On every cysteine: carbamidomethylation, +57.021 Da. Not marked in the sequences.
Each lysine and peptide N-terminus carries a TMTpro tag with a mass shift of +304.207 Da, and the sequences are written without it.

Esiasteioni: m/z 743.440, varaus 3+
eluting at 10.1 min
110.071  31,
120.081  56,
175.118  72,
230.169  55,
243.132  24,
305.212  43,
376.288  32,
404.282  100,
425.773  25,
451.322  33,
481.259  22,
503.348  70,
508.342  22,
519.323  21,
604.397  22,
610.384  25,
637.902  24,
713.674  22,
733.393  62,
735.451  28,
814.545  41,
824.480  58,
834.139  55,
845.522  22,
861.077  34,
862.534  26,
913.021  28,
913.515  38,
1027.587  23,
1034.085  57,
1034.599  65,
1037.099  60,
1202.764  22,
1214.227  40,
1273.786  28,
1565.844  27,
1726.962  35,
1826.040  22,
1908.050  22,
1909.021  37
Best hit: VVTYGMANLLTGPKR
Certainty: secure
PTMs: only the fixed ones
Matched intensity: 38%
Cleavages seen: 8 of 14
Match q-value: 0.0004
From protein: Synaptic vesicle membrane protein VAT-1 homolog (VAT1, Q99536)
Protein positions: 282-296
Species: Homo sapiens
Precursor neutral mass: 2227.298 Da
Order taken from the database: Y4-G5, N8-L10, T11-K14
Fragment ions: y1 (175.118) | intact tag (305.212) | a1 (376.288) | b1 (404.282) | b2 (503.348) | b3 (604.397) | b5 (824.480) | y5-NH3 (845.522) | y5 (862.534) | y14++ (913.021) | y14++ 13C (913.515) | b14++ (1027.587) | y8 (1202.764) | y9 (1273.786)

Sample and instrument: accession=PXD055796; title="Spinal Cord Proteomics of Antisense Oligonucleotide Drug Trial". Material from Homo sapiens was analysed. Conditions of this sample: run type: fraction series; material: spinal cord tissue; extract: high-pH reversed-phase peptide fraction; fraction: 56. Peptides were produced with trypsin as the protease. The instrument was Orbitrap Astral, and the fragmentation method was HCD.